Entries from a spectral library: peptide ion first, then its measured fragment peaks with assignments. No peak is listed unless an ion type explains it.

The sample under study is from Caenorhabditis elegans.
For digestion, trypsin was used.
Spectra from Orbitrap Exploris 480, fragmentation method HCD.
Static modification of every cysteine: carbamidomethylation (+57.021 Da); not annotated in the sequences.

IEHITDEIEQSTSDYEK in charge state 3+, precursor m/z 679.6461
129.1017 (17) = y1-H2O+
130.0860 (12) = y1-NH3+
136.0751 (13) = imm(Y)
147.1120 (26) = y1+
215.1387 (9) = a2+
276.1544 (8) = y2+
380.1904 (23) = b3+
419.6989 (8) = b7++
439.2158 (12) = y3+
470.2056 (17) = y8-H2O++
493.2753 (17) = b4+
554.2410 (12) = y4+
641.2752 (27) = y5+
709.3515 (15) = b6+
742.3204 (27) = y6+
810.3936 (10) = a7+
829.3533 (57) = y7+
838.3909 (100) = b7+
939.3983 (10) = y8-H2O+
940.3860 (25) = y8-NH3+
951.4730 (39) = b8+
1068.4493 (10) = y9-H2O+
1080.5167 (15) = b9+
Confidence: confident

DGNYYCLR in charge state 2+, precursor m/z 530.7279
136.0751 (36) = imm(Y)
145.0596 (22) = a2+
173.0548 (30) = b2+
175.1181 (48) = y1+
287.0972 (29) = b3+
288.2028 (19) = y2+
448.2318 (97) = y3+
611.2937 (100) = y4+
774.3574 (63) = y5+
871.3658 (14) = y6-NH3+
888.3962 (14) = y6+
Confidence: confident

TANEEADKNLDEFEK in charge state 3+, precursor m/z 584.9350
120.0800 (20) = imm(F)
129.1014 (28) = y1-H2O+
130.0857 (15) = y1-NH3+
145.0963 (100) = a2+
147.1114 (26) = y1+
173.0908 (39) = b2+
276.1550 (9) = y2+
373.1350 (8) = int. NEE
423.2201 (9) = y3+
552.2635 (10) = y4+
569.2806 (6) = y9++
604.7891 (7) = y10++
605.2906 (8) = y10++ isotope
667.2850 (15) = y5+
669.3029 (16) = y11++
724.8369 (7) = y12-H2O++
780.3789 (7) = y6+
782.3514 (13) = y13-NH3++
790.8522 (32) = y13++
817.8559 (11) = y14-NH3++
826.3754 (12) = y14++
826.8753 (15) = y14++ isotope
894.4204 (14) = y7+
1137.5328 (8) = y9+
1208.5884 (8) = y10+
Confidence: confident

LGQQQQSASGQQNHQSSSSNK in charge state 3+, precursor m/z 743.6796
129.1017 (18) = y1-H2O+
147.1126 (15) = y1+
186.0860 (21) = int. GQ
257.1227 (29) = int. QQ
299.1707 (29) = b3+
427.2281 (24) = b4+
609.2822 (18) = y6+
651.2970 (24) = y12++
694.8098 (43) = y13++
720.3159 (14) = y7-NH3+
730.3201 (34) = y14++
737.3387 (17) = y7+
738.3289 (18) = b14-NH3++
765.3361 (22) = y15-NH3++
773.8407 (100) = y15++
829.3578 (49) = y16-NH3++
837.8688 (28) = y16++
874.3865 (15) = y8+
893.3865 (59) = y17-NH3++
901.8909 (25) = y17++
956.9375 (20) = y18-H2O++
957.4138 (39) = y18-NH3++
Confidence: confident

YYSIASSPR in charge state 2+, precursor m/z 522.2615
136.0750 (100) = imm(Y)
173.1283 (11) = int. SI-CO
175.1181 (24) = y1+
201.1227 (35) = int. SI
255.1447 (10) = y2-NH3+
299.1374 (59) = a2+
327.1328 (13) = b2+
396.1520 (10) = b3-H2O+
414.1604 (5) = b3+
446.2342 (17) = y4+
517.2698 (36) = y5+
630.3557 (21) = y6+
717.3857 (92) = y7+
880.4469 (12) = y8+
Confidence: confident

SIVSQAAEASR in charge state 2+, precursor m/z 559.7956
159.1122 (7) = int. VS-CO
173.1274 (100) = a2+
175.1183 (10) = y1+
187.1067 (13) = int. VS
201.1223 (79) = b2+
216.0976 (6) = int. SQ
262.1483 (5) = y2+
300.1900 (14) = b3+
333.1856 (10) = y3+
357.6799 (6) = y7-H2O++
410.2018 (5) = y8++
462.2301 (7) = y4+
533.2619 (28) = y5+
604.3000 (49) = y6+
715.3367 (6) = y7-NH3+
732.3580 (24) = y7+
819.3906 (93) = y8+
918.4587 (73) = y9+
Confidence: confident